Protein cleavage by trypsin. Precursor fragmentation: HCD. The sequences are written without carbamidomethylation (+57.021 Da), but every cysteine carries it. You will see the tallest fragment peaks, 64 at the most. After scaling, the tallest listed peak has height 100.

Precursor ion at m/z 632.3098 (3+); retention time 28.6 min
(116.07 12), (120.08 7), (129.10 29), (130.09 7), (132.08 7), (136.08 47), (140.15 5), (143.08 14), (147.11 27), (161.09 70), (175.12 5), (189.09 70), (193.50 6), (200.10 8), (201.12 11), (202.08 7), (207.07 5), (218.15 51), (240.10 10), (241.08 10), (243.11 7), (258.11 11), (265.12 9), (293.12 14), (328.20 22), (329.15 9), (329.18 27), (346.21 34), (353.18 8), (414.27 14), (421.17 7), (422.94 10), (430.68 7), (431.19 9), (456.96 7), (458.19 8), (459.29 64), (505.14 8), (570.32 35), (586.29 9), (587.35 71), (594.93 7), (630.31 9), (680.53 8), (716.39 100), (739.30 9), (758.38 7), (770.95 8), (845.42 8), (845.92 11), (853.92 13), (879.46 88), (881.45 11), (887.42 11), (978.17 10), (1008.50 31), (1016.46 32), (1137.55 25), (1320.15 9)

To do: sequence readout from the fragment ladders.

The precursor's neutral mass is 1893.908 Da, given m/z 632.3098 and charge 3+.

Starting from water plus a proton (19.018), the y series reads from the C-terminus:
y1 147.11: +128.09 = K
y2 218.15: +71.04 = A
y3 346.21: +128.06 = Q
y4 459.29: +113.08 = L/I
y5 587.35: +128.06 = Q
y6 716.39: +129.04 = E
y7 879.46: +163.07 = Y
y8 1008.50: +129.04 = E
y9 1137.55: +129.05 = E
What is left from the last y ion to MH+: 757.36 = residues not identified by this step

Starting from a proton (1.007), the b series reads from the N-terminus:
b2 189.09: +188.08 = a gap (could be S + T, in either order)
b4 431.19: +242.10 = a gap (could be N + Q, in either order)
b6 630.31: +199.12 = a gap (could be A + K, in either order)
b7 758.38: +128.07 = Q
b8 887.42: +129.04 = E
b9 1016.46: +129.04 = E

Combined: [gap 188.08][gap 242.10][gap 199.12]QEEYEQLQAK. These steps give only the mass of each gap. Any L could be I.

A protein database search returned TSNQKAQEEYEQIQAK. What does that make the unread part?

188.08 = TS (calculated 188.080)
242.10 = NQ (calculated 242.102)
199.12 = KA (calculated 199.132)
The peptide's calculated mass is 1893.907 Da.

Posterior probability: 0.99
Annotation:
129.10: y1-H2O
130.09: y1-NH3
136.08: Y immonium
147.11: y1
161.09: a2
189.09: b2
200.10: int. AQ
201.12: y2-NH3
202.08: int. SN
218.15: y2
240.10: int. QE-H2O
243.11: int. NQ
258.11: int. QE
265.12: int. EY-CO
293.12: int. EY
328.20: y3-H2O
329.15: int. AQE
329.18: y3-NH3
346.21: y3
421.17: int. YEQ
431.19: b4
458.19: int. AQEE
459.29: y4
570.32: y5-NH3
587.35: y5
630.31: b6
716.39: y6
758.38: b7
845.42: y14-NH3 2+
845.92: y14-NH3 2+ iso1
853.92: y14 2+
879.46: y7
887.42: b8
1008.50: y8
1016.46: b9
1137.55: y9